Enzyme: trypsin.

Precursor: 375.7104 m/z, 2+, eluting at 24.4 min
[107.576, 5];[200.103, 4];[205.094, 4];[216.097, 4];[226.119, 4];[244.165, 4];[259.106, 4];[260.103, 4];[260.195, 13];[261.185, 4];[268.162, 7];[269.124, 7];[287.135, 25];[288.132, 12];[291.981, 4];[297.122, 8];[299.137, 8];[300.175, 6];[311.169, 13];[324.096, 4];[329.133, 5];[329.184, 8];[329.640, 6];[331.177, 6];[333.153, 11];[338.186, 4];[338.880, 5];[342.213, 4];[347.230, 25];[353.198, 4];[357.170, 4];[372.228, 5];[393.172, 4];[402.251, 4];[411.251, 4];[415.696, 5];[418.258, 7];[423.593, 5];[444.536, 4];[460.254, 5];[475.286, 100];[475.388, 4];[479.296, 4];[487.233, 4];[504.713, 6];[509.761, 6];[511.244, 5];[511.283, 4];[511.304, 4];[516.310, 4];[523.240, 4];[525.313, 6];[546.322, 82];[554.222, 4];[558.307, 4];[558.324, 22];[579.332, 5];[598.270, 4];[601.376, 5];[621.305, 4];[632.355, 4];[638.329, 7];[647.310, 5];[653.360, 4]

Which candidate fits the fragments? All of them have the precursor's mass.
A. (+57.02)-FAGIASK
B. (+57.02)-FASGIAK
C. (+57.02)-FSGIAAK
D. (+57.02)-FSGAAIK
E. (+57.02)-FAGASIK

(+57.02)-FAGASIK, listed as E. Tally of matched b and y ions: 5 for A, 3 for B, 2 for C, 3 for D and 7 for E.

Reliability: fairly high, 90%
Fragment matches:
mz,ion
200.103,int. AGA
205.094,b1
216.097,int. GAS
260.195,y2
287.135,int. AGAS
333.153,b3
347.230,y3
418.258,y4
475.286,y5
546.322,y6